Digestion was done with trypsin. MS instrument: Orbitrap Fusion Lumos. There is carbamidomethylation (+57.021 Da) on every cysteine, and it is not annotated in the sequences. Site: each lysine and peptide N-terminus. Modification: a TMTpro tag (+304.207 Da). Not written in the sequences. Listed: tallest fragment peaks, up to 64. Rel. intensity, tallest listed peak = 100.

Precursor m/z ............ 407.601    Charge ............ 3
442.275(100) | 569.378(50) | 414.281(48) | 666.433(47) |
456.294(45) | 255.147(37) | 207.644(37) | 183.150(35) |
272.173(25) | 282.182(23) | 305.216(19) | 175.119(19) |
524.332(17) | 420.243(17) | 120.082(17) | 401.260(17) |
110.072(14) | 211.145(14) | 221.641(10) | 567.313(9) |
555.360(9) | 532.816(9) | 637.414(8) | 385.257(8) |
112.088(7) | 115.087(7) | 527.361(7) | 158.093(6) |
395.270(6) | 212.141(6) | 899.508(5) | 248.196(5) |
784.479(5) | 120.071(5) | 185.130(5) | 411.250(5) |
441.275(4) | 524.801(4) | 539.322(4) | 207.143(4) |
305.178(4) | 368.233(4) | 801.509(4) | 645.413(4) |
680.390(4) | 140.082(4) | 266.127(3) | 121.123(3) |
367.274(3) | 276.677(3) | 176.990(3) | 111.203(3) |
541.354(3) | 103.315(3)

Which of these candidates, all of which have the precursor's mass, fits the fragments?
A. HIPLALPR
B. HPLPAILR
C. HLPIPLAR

Choose A, HIPLALPR.

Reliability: 99%
What each peak is: imm H 110.072 | imm R-17 112.088 | y1-17 158.093 | y1 175.119 | internal IP-28 183.150 | internal LA 185.130 | internal IP 211.145 | b1^2 221.641 | y2-17 255.147 | y2 272.173 | y5-17^2 276.677 | internal PLA 282.182 | cleaved tag 305.216 | y3-17 368.233 | y3 385.257 | internal IPLA 395.270 | a1 414.281 | b1 442.275 | y4 456.294 | a2 527.361 | b2 555.360 | y5 569.378 | y6 666.433